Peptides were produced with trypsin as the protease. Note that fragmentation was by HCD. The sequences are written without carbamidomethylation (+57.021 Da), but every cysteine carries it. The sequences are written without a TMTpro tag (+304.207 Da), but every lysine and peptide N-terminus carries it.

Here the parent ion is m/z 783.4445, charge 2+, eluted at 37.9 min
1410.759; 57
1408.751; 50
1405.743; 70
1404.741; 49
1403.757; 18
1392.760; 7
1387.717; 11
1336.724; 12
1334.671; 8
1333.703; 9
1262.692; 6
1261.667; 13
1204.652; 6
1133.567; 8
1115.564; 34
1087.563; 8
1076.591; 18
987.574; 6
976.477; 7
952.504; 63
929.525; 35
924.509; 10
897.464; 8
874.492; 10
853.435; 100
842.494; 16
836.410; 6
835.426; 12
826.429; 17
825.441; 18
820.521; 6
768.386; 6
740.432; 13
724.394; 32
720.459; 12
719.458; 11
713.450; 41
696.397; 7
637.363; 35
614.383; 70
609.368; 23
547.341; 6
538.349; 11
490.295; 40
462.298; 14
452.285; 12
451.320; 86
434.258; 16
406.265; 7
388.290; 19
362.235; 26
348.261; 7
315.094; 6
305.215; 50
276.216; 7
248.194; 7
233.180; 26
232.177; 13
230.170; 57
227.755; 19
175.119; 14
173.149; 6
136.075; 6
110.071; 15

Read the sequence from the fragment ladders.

The precursor at m/z 783.4445, charge 2+, has a neutral mass of 1564.874 Da.

The y-ion series, read from the C-terminus, with a start of 19.018 (water plus a proton):
y1 451.320: +432.302 = K(+304.21)
y2 614.383: +163.063 = Y
y3 713.450: +99.067 = V
y4 842.494: +129.044 = E
y5 929.525: +87.031 = S
y6 1076.591: +147.066 = F
y7 1204.652: +128.061 = Q
The whole peptide (MH+) lies 361.23 above the last y ion, matching G with the terminal +304.21

Starting from a proton (1.007), the b series reads from the N-terminus:
b1 362.235: +361.228 = G with the terminal +304.21
b2 490.295: +128.060 = Q
b3 637.363: +147.068 = F
b4 724.394: +87.031 = S
b5 853.435: +129.041 = E
b6 952.504: +99.069 = V
b7 1115.564: +163.060 = Y
From the final b ion to the full peptide (MH+, water subtracted): 432.31 = K(+304.21)

GQFSEVYK matches; calculated mass 1564.875 Da.

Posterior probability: 0.99
Marked peaks: y1 (451.320), y2 (614.383), y3 (713.450), y4 (842.494), y5 (929.525), y6 (1076.591), y7 (1204.652), b1 (362.235), b2 (490.295), b3 (637.363), b4 (724.394), b5 (853.435), b6 (952.504), b7 (1115.564), b5-H2O (835.426), b5-NH3 (836.410), a2 (462.298), a3 (609.368), a4 (696.397), a5 (825.441), a6 (924.509), immonium Y (136.075), whole tag (305.215)